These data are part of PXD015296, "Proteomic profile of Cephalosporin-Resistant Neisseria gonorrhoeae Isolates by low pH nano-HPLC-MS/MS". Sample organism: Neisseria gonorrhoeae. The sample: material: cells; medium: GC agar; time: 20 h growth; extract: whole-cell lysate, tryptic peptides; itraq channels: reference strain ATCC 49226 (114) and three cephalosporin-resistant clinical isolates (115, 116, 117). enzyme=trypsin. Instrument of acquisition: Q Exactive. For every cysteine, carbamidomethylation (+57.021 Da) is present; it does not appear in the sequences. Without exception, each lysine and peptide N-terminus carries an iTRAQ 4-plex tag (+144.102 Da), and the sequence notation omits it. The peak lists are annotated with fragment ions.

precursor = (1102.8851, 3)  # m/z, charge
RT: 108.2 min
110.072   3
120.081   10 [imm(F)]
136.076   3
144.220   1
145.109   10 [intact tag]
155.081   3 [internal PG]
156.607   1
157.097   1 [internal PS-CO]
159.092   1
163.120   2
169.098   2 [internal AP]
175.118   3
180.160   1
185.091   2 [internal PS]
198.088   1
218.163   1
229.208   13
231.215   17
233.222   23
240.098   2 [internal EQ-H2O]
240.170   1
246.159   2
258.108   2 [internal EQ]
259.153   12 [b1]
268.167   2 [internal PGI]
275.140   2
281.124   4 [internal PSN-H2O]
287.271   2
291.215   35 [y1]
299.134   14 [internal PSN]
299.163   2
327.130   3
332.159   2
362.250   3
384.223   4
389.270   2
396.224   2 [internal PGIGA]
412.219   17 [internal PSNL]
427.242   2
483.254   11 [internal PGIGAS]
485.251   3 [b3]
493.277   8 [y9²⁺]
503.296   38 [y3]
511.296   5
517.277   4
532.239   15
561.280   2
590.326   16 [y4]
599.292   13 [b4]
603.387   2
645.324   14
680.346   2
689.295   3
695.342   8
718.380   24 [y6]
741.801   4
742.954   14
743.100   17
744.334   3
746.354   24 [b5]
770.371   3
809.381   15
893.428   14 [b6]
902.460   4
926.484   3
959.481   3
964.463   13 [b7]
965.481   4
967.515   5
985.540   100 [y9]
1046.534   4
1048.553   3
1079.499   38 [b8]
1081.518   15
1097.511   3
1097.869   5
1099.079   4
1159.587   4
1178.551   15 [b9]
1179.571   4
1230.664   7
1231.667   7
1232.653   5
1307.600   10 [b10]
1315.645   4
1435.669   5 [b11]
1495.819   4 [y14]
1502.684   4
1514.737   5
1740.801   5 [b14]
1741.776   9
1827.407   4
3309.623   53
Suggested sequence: NPENFFADVEQSAFAPSNLVPGIGASPDK (prob. 99%)
Modifications: only the fixed ones | Molecular formula: C143[13C]6H224N36[15N]2O47 | Precursor error: -3.4 ppm | Share of listed intensity explained: 56% | Bonds covered: 17 of 28 | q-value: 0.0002 | Measured neutral mass: 3305.633 Da